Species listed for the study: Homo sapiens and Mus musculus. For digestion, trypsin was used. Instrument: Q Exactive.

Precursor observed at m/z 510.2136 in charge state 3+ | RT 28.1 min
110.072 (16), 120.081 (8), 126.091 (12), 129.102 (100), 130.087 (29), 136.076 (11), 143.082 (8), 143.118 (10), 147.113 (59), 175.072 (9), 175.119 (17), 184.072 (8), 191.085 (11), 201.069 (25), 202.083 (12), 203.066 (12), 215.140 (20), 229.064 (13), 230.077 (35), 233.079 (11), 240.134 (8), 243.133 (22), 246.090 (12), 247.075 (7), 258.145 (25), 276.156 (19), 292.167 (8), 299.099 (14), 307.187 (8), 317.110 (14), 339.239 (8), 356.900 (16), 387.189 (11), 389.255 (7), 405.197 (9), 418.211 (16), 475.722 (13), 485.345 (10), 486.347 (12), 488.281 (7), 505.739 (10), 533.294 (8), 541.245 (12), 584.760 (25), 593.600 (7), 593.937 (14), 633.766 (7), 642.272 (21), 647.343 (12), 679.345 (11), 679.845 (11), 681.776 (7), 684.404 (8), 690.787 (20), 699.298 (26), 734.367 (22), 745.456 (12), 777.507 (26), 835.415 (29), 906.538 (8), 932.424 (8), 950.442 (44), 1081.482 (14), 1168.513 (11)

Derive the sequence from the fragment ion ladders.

Precursor m/z 510.2136 at 3+ works out to 1527.619 Da neutral mass.

Reading from the C-terminal end, the y series starts at water plus a proton (19.018):
y1 147.113: +128.095 = K
y2 276.156: +129.043 = E
y3 405.197: +129.041 = E
y4 533.294: +128.097 = K
y6 734.367: +201.073 = a gap consistent with N + S
y7 835.415: +101.048 = T
y8 950.442: +115.027 = D
y9 1081.482: +131.040 = M
y10 1168.513: +87.031 = S
Interval from the last y ion to the full peptide (MH+): 360.11 = a gap, left open

What the steps support is <360.11>SMDT<201.073>KEEK; they leave the rest open.

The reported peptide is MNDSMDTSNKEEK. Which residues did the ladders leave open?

360.11 Da is MND, whose residues add up to 360.110.
201.073 Da is SN, whose residues add up to 201.075.
Whole peptide: calculated 1527.618 Da, measured 1527.619.

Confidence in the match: firm
Matched peaks: y1-18 at 129.102 | y1-17 at 130.087 | y1 at 147.113 | DS-28 internal at 175.072 | SN-18 internal at 184.072 | SN internal at 202.083 | DS internal at 203.066 | b2-17 at 229.064 | ND internal at 230.077 | b2 at 246.090 | MD internal at 247.075 | y2-18 at 258.145 | y2 at 276.156 | NDS-18 internal at 299.099 | NDS internal at 317.110 | y3-18 at 387.189 | y3 at 405.197 | y7^2+ at 418.211 | y8^2+ at 475.722 | y4 at 533.294 | y9^2+ at 541.245 | y10^2+ at 584.760 | y11-17^2+ at 633.766 | y11^2+ at 642.272 | y12-17^2+ at 690.787 | y12^2+ at 699.298 | y6 at 734.367 | y7 at 835.415 | y8-18 at 932.424 | y8 at 950.442 | y9 at 1081.482 | y10 at 1168.513